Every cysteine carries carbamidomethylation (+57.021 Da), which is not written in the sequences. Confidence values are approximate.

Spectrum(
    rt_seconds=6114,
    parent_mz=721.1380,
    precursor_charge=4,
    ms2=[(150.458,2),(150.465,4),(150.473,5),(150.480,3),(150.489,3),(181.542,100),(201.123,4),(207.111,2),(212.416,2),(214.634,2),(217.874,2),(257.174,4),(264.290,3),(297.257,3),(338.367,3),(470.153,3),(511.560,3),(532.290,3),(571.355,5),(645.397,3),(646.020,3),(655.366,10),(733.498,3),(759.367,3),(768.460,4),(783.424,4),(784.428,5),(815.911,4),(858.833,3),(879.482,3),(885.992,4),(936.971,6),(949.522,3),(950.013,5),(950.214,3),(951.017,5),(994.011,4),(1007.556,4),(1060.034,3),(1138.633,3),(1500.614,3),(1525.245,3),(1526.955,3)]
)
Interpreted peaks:
  655.366 y5
  783.424 y6
  1138.633 y9
  759.367 b13++
  815.911 b14++
  936.971 b16++
  879.482 y7-NH3
Sequence: [-17.0265]-QQNHLSCFLHVLGLLELLQPHVFR
Confidence: 0.90
Alternatives: nothing close
Formula: C133H205N37O33S
Share of listed intensity explained: 14%
Cleavages seen: 6 of 23
Protein: Integrator complex subunit 1 (INTS1, Q8N201)
Order not shown by the fragments: Q1-G13, P20-R24

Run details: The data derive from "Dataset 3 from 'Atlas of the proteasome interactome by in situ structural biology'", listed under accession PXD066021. Species: Homo sapiens. Conditions of this sample: strain: HCT116; material: cells; genotype: RPN11 biotin-TEV tagged knock-in; treatment: in situ SDA UV crosslinking. Digestion enzyme: trypsin. What were the spectra measured on? Orbitrap Eclipse.